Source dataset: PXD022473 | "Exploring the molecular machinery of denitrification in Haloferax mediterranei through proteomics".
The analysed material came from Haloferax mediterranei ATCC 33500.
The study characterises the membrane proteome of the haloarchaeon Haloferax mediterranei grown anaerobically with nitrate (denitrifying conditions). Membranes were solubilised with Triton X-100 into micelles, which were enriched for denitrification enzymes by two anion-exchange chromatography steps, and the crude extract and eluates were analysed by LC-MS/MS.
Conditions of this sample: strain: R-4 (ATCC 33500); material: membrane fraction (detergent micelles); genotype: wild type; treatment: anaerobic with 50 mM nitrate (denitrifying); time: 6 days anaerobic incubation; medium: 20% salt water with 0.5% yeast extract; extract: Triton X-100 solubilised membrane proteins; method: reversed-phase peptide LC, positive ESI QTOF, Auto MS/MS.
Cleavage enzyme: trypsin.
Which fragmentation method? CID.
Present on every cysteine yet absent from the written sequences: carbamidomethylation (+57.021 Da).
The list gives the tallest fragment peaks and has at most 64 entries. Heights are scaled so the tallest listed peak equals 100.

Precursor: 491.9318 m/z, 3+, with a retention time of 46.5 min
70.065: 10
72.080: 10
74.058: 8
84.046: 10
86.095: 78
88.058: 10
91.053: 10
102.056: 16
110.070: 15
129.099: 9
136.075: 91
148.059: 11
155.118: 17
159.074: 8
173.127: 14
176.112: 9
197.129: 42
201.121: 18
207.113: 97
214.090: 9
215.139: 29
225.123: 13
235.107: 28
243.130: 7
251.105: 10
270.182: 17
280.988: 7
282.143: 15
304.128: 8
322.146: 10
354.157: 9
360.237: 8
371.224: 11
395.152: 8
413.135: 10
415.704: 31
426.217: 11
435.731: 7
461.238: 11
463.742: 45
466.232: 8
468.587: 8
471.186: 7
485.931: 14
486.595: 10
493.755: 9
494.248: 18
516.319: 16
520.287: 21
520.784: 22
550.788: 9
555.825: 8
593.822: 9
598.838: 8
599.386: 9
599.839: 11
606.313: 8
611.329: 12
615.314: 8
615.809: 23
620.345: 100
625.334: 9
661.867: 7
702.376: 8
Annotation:
- 620.345: y11++
- 207.113: a2+
- 136.075: imm(Y)
- 86.095: imm(L/I)
- 463.742: y8++
- 235.107: b2+
- 520.784: y9++ isotope
- 520.287: y9++
- 516.319: y4+
- 102.056: imm(E)
- 110.070: imm(H)
- 485.931: precursor-H2O+++
- 611.329: y11-H2O++
- 84.046: imm(E-H2O)
- 322.146: b3+
- 304.128: b3-H2O+
Putative peptide: AYSLIGSEHGIK[Carbamyl]R, 35%
Precursor neutral mass: 1472.774 Da